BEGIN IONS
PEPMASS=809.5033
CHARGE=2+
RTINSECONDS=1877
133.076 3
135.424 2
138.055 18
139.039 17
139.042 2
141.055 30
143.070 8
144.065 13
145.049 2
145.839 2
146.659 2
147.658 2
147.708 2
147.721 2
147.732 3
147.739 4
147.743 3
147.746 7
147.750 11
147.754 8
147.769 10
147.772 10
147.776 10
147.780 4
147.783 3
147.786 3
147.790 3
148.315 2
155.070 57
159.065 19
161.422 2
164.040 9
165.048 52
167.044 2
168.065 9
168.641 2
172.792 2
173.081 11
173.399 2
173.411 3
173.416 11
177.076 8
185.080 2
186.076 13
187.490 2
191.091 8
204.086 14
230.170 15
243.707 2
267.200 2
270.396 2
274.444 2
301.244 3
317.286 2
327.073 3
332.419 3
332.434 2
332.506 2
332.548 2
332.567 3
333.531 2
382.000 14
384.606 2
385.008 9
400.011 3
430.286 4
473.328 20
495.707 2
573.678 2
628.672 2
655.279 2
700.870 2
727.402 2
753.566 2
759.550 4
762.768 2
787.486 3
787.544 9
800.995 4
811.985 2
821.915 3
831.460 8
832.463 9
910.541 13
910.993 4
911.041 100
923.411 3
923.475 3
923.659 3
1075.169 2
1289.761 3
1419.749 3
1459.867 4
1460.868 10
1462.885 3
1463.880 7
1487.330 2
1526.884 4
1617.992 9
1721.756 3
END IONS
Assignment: [+229.1629]-VTK[+229.1629]PC[+57.0215]TPK[+229.1629] (very likely, 90%)
PTMs: a TMT 6/10/11-plex tag on the N-terminus, a TMT 6/10/11-plex tag on K3, carbamidomethylation on C5 and a TMT 6/10/11-plex tag on K8
Elemental formula: C64[13C]12H131N14[15N]3O18S
Theoretical neutral mass: 1616.9892 Da
Bond coverage: 4 of 7
From protein: Midkine (MDK, P21741)
Organism: Homo sapiens
Precursor neutral mass: 1616.992 Da
Residues the ladder does not order: P4-T6, P7-K8
Annotated peaks:
- 473.328: y2
- 831.460: y5
- 1289.761: y7
- 430.286: b2
- 787.544: b3
- 301.244: a1
- 759.550: a3
- 800.995: parent-NH3 2+
- 1617.992: parent
- 230.170: whole tag
- 832.463: y5 13C

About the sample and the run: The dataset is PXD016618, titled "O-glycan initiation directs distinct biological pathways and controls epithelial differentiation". Organism: Homo sapiens. Recorded for this sample: run type: fraction series; strain: HaCaT; material: keratinocyte cell line; extract: Jacalin lectin enriched desialylated O-glycopeptides; method: TMT10plex, Orbitrap Fusion, HCD/ETD; mixed conditions: wild type, GALNT1 knockout, GALNT2 knockout, GALNT3 knockout (three clones each); fraction: high pH fraction 8. Protease: trypsin.